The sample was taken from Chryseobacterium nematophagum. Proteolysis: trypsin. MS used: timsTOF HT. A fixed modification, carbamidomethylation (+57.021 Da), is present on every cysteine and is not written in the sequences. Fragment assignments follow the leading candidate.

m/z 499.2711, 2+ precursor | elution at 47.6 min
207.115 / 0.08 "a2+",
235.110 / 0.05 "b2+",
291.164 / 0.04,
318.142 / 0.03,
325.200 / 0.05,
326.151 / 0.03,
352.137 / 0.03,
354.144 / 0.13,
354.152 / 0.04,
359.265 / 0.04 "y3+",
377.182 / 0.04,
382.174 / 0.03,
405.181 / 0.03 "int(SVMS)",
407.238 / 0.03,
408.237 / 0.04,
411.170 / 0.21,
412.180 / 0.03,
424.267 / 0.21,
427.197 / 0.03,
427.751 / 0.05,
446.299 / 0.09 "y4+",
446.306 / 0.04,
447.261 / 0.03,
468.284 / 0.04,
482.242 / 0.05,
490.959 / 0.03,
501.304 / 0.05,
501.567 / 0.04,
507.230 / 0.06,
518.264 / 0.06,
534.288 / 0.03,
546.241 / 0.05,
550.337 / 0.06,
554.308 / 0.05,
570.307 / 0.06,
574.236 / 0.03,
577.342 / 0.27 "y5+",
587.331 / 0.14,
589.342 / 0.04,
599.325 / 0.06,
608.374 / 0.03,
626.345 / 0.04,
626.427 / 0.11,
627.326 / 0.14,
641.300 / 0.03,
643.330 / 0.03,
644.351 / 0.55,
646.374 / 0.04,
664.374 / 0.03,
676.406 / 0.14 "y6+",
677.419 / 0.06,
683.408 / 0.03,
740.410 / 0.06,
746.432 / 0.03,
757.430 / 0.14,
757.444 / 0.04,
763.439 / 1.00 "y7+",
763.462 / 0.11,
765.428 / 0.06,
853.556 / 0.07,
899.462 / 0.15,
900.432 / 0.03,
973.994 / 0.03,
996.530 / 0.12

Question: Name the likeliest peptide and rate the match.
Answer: {"SFSVMSLVK": 0.99}

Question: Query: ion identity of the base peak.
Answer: For m/z 763.439, the assignment is y7+: the last 7 residues (SVMSLVK), charge 1+.